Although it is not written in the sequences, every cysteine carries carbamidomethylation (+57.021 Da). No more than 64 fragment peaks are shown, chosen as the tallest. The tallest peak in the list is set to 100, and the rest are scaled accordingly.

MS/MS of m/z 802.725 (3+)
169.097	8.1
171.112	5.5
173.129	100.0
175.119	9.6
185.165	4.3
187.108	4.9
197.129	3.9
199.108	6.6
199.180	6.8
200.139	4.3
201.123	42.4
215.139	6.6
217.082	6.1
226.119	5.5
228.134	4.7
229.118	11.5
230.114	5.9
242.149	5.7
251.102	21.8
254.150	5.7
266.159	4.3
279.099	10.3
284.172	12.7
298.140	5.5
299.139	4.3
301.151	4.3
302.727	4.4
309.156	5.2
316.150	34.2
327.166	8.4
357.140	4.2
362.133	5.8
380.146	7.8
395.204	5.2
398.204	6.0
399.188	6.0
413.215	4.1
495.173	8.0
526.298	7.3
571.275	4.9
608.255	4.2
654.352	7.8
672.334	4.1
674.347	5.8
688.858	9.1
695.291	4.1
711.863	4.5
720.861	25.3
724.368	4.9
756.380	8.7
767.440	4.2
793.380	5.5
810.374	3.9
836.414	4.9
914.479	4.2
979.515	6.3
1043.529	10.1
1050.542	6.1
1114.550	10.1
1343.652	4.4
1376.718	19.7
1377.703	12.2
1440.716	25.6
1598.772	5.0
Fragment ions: {"y(2) +HK": 284.17, "y(3) +E": 413.22, "y(4) +L": 526.30, "y(5) +Q": 654.35, "y(6) +I": 767.44, "y(7) +M(+15.99)": 914.48, "y(8) +E": 1043.53, "y(9) +A": 1114.55, "y(11) +TQ": 1343.65, "y(11)^2": 672.33, "y(12) +P": 1440.72, "y(12)^2": 720.86, "y(13)^2 +A": 756.38, "y(14) +S": 1598.77, "b(2) +SI": 201.12, "b(3) +D": 316.15, "b(6) +YTD": 695.29, "y(2)-H2O": 266.16, "y(3)-H2O": 395.20, "y(8)-CH4SO": 979.52, "y(12)-CH4SO": 1376.72, "y(12)-CH4SO^2": 688.86, "y(12)-H2O^2": 711.86, "b(3)-H2O": 298.14, "a(2)": 173.13, "int(AP)": 169.10, "int(PT-CO)": 171.11, "int(PT)": 199.11, "int(TD)": 217.08, "int(ID)": 229.12, "int(TQ)": 230.11, "int(IQ)": 242.15, "int(DY-CO)": 251.10, "int(DY)": 279.10, "int(TQA)": 301.15, "int(PTQ-H2O)": 309.16, "int(PTQ)": 327.17, "int(DYT-H2O)": 362.13, "int(DYT)": 380.15, "int(APTQ)": 398.20, "int(DYTD)": 495.17}
Sequence: SIDYTDLSAPTQAEM(+15.99)IQLEHK
How sure: near certain
Other candidates: -
Chemical formula: C103H164N26O38S
Calculated monoisotopic mass: 2405.1421 Da
Intensity explained: 80%
Cleavages seen: 15 of 20
Taxon: Caenorhabditis elegans
Measured neutral mass: 2405.153 Da

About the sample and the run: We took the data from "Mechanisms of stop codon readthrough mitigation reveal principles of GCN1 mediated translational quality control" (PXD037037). The study covers Caenorhabditis elegans and Homo sapiens. Digestion of the proteins employed trypsin. Note that the data were acquired on Q Exactive HF with HCD fragmentation.